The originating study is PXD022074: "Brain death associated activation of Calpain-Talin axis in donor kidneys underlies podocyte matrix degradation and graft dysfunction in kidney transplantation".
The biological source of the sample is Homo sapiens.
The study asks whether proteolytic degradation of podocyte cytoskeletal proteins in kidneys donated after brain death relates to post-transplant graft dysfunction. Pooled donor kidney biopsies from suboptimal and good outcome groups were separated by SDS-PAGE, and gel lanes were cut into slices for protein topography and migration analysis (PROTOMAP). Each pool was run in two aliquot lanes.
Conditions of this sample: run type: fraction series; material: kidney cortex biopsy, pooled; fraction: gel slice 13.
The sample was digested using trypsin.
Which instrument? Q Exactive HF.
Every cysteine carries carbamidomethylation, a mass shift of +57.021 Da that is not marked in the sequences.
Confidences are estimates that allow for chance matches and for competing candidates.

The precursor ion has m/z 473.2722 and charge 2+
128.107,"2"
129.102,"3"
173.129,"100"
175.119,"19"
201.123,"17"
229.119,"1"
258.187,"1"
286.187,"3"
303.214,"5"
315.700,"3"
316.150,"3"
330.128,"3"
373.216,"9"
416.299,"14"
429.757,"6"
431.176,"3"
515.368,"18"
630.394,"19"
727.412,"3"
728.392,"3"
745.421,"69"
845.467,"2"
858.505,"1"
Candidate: SLDDVIKR
Certainty: 99%
PTMs: none; Elemental formula: C40H72N12O14; Mass error: +0.8 ppm; Explained intensity: 98%; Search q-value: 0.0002; Neutral mass: 944.530 Da; Stretches of unproven order: none
Peak labels:
  175.119 y1
  303.214 y2
  416.299 y3
  515.368 y4
  258.187 y4++
  630.394 y5
  315.700 y5++
  745.421 y6
  373.216 y6++
  858.505 y7
  429.757 y7++
  201.123 b2
  316.150 b3
  431.176 b4
  286.187 y2-NH3
  727.412 y6-H2O
  728.392 y6-NH3
  173.129 a2
  229.119 int. LD
  330.128 int. DDV